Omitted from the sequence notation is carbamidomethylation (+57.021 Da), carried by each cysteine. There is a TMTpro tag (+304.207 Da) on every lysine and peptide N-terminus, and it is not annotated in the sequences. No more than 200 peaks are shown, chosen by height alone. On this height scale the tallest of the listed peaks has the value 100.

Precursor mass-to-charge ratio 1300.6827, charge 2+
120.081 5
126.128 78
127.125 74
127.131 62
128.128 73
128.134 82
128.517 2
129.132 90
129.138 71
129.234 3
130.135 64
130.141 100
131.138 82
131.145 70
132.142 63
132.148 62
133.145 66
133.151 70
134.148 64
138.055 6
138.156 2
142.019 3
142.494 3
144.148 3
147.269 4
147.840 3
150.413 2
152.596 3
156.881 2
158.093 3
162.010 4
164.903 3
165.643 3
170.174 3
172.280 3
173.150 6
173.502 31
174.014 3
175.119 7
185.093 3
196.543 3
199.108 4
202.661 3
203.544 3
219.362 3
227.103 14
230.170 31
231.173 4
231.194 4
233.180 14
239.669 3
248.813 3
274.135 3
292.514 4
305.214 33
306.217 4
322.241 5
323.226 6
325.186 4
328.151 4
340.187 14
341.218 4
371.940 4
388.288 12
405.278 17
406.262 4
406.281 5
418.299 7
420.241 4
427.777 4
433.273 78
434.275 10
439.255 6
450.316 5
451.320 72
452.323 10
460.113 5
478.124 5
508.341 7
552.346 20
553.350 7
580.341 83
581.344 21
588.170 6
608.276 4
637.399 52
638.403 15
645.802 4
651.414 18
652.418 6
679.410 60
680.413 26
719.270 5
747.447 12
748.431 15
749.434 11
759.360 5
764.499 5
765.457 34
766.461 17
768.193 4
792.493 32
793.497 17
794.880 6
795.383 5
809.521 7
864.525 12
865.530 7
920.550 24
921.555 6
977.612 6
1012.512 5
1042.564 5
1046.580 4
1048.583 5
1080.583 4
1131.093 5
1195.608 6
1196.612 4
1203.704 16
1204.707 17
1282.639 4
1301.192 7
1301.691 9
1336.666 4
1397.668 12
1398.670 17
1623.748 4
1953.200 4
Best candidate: QFVLQCDSDPELVQWK 99%
Formula: C105[13C]14H184N24[15N]4O34S
Mass error: -3.6 ppm
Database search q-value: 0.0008
From protein: Beta-adrenergic receptor kinase 1 (Grk2, P26817)
Species: Rattus norvegicus
Observed mass: 2599.351 Da
Residues whose order the peaks leave open: P10-E11
Annotation: 120.081: F immonium, 126.128: reporter, 127.125: reporter, 127.131: reporter, 128.128: reporter, 128.134: reporter, 129.132: reporter, 129.138: reporter, 130.135: reporter, 130.141: reporter, 131.138: reporter, 131.145: reporter, 132.142: reporter, 132.148: reporter, 133.145: reporter, 133.151: reporter, 134.148: reporter, 199.108: internal-PE-CO, 227.103: internal-PE, 305.214: cleaved tag, 306.217: cleaved tag isotope, 340.187: internal-PEL, 341.218: internal-VLQ, 405.278: a1, 406.281: a1 isotope, 433.273: b1, 434.275: b1 isotope, 439.255: internal-PELV, 451.320: y1, 452.323: y1 isotope, 478.124: internal-CDSD, 552.346: a2, 553.350: a2 isotope, 580.341: b2, 581.344: b2 isotope, 637.399: y2, 638.403: y2 isotope, 651.414: a3, 652.418: a3 isotope, 679.410: b3, 680.413: b3 isotope, 747.447: y3-H2O, 748.431: y3-NH3, 749.434: y3-NH3 isotope, 764.499: a4, 765.457: y3, 766.461: y3 isotope, 792.493: b4, 793.497: b4 isotope, 864.525: y4, 865.530: y4 isotope, 920.550: b5, 921.555: b5 isotope, 977.612: y5, 1080.583: b6, 1195.608: b7, 1196.612: b7 isotope, 1203.704: y7, 1204.707: y7 isotope, 1282.639: b8, 1397.668: b9, 1398.670: b9 isotope

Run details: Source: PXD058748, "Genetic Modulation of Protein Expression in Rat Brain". The sample material stems from Rattus norvegicus. Experimental condition: material: whole brain. The peptides come from proteins digested with trypsin. Acquisition details: instrument Orbitrap Fusion, fragmentation HCD.